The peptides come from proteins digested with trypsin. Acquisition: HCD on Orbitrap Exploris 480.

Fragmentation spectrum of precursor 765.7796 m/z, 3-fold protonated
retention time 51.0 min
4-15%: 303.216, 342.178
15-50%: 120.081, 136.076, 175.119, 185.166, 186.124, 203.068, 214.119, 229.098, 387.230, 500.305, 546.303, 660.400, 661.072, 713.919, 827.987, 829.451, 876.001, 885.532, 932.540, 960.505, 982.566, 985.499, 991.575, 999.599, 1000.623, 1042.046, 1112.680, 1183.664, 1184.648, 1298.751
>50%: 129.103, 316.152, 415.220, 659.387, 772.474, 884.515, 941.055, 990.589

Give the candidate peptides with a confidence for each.
SDIVINNIKDAINLLLNEKR
Confidence: confident
Could also be: none close

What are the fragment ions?
y1 175.119, y2 303.216, y4 546.303, y5 659.387, y6 772.474, y8 999.599, y8 2+ 500.305, y9 1112.680, y11 1298.751, y12 2+ 713.919, y15 2+ 884.515, y16 2+ 941.055, y17 2+ 990.589, b2 203.068, b3 316.152, b4 415.220, b17 2+ 932.540, y8-NH3 982.566, y15-NH3 2+ 876.001, int(INN) 342.178

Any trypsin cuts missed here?
2 (after K9 and K19).

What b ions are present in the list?
b2, b3, b4 and b17.